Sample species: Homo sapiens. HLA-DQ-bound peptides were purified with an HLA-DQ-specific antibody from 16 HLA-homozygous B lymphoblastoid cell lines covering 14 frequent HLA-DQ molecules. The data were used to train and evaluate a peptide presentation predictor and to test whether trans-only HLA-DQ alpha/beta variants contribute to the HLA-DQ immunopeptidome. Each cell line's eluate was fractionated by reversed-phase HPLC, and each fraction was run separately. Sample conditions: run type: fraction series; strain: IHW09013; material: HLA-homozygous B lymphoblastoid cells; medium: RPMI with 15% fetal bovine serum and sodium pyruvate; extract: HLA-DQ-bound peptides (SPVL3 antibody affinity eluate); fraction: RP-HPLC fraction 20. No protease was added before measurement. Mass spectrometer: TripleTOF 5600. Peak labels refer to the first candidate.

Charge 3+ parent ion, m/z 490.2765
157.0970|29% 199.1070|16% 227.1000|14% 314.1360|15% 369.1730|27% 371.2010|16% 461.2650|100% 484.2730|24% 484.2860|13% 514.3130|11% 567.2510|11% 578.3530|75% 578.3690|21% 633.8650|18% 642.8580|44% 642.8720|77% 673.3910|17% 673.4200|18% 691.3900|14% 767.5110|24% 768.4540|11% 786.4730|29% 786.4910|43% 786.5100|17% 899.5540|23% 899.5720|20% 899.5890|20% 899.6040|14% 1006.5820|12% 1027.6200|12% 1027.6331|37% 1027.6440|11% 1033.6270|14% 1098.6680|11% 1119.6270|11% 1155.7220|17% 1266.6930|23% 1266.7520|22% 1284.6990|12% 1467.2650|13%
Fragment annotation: 157.0970 = a_2; 199.1070 = internal PE-CO; 227.1000 = internal PE; 314.1360 = b_3; 371.2010 = y_3-H2O; 461.2650 = y_13+++; 484.2730 = precursor-H2O+++; 514.3130 = y_9++; 578.3530 = y_11++; 633.8650 = y_12-H2O++; 642.8720 = y_12++; 673.3910 = y_5; 691.3900 = y_13++; 768.4540 = y_6-H2O; 786.4910 = y_6; 899.5720 = y_7; 1027.6200 = y_9; 1098.6680 = y_10; 1155.7220 = y_11; 1266.6930 = y_12-H2O; 1284.6990 = y_12
Proposed peptide: SPEGAGALLRKQEL (confident, 99%)
Mods: none | Elemental formula: C63H109N19O21 | Bonds covered: 8 of 13 | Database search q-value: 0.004 | From protein: TNFAIP3-interacting protein 1 (TNIP1, Q15025) | Taxon: Homo sapiens | Residues whose order the peaks leave open: G6-A7, R10-L14